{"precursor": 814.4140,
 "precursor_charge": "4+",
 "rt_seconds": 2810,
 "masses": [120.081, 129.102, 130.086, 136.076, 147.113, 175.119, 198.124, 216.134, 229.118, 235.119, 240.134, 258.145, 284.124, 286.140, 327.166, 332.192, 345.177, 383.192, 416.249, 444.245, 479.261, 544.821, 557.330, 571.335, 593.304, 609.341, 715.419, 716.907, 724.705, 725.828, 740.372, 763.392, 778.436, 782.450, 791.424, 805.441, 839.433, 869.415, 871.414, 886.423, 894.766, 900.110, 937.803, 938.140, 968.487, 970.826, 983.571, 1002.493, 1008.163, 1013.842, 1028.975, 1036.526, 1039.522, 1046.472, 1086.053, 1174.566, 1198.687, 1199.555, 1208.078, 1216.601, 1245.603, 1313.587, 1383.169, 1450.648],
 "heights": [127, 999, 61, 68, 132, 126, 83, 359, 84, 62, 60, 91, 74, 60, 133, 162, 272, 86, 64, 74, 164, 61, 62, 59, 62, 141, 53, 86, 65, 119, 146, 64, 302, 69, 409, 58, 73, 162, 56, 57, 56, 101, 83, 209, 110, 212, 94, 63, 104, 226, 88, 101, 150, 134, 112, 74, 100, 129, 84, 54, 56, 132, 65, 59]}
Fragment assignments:
- y1 +K, 147.113
- y3 +GQ, 332.192
- y4 +F, 479.261
- y4^2+, 240.134
- y5 +N, 593.304
- y6 +F, 740.372
- y7 +E, 869.415
- y8 +V, 968.487
- y9 +A, 1039.522
- y10 +C[+57.0215], 1199.555
- y11 +N, 1313.587
- y12 +H, 1450.648
- y12^2+, 725.828
- y17^2+, 1028.975
- y23^3+, 900.110
- y24^3+ +L, 937.803
- y25^3+ +V, 970.826
- y26^3+ +E, 1013.842
- b2 +SK, 216.134
- b3 +E, 345.177
- b4 +V, 444.245
- b5 +L, 557.330
- b11, 1198.687
- b13^2+ +PH, 716.907
- y1-H2O, 129.102
- y1-NH3, 130.086
- y2-NH3, 258.145
- b2-H2O, 198.124
- b3-H2O, 327.166
- a4, 416.249
- int(EV), 229.118
- int(PH), 235.119
- Imm-F, 120.081
- y24^3+ isotope, 938.140
Sequences that fit:
1. SKEVLAGRPLFPHVLC[+57.0215]HNC[+57.0215]AVEFNFGQK [99%]
Chemical formula: C146H224N42O39S2
Calculated mass: 3253.6277 Da
Precursor mass error: -0.3 ppm
Matched intensity: 64%
Cleavages seen: 17 of 27
Protein's organism: Homo sapiens
Measured neutral mass: 3253.627 Da

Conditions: The sample material stems from Homo sapiens. The sample: clinical group: histologically normal; time: adult; material: natural killer cells; extract: basic reversed-phase peptide fractionation; method: basic reversed-phase fractionation, LTQ Orbitrap Elite; fraction: 12. Fragment ions were generated by HCD.